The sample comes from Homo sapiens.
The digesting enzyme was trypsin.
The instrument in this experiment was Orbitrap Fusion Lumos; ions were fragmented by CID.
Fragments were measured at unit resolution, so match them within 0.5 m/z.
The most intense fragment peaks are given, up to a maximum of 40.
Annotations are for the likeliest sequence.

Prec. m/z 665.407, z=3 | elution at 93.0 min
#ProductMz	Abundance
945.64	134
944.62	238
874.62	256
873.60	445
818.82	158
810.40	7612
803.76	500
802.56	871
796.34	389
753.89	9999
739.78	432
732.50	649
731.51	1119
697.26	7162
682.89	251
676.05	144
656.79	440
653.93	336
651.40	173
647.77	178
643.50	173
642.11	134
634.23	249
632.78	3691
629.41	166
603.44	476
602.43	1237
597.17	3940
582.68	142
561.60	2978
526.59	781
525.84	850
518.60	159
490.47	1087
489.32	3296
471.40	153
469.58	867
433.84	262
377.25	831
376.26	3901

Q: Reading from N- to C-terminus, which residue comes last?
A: Lysine, written K.

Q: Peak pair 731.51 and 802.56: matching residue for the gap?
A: The gap comes to 71.05. The residue that fits is alanine (A), residue mass 71.04.

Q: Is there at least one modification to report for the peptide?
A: Yes. Reportable: a TMT 6/10/11-plex tag on the N-terminus and a TMT 6/10/11-plex tag on K15.

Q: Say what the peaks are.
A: 376.26 y1; 489.32 y2; 602.43 y3; 731.51 y4; 802.56 y5; 873.60 y6; 944.62 y7; 433.84 b6^2; 469.58 b7^2; 525.84 b8^2; 561.60 b9^2; 597.17 b10^2; 632.78 b11^2; 697.26 b12^2; 753.89 b13^2; 810.40 b14^2; 377.25 y1 iso1; 490.47 y2 iso1; 603.44 y3 iso1; 732.50 y4 iso1; 803.76 y5 iso1; 874.62 y6 iso1; 945.64 y7 iso1

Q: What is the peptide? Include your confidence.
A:
* [TMT6plex]-GVTLHEALAAAELLK[TMT6plex] (prob. 0.99)

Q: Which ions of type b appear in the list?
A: b6, b7, b8, b9, b10, b11, b12, b13 and b14.

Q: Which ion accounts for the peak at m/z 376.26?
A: The identity of the m/z 376.26 peak is y1: the last residue (K), charge 1+.

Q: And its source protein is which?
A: Transketolase (TKT, P29401), residues 509 to 523.

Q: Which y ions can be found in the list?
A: y1, y2, y3, y4, y5, y6 and y7.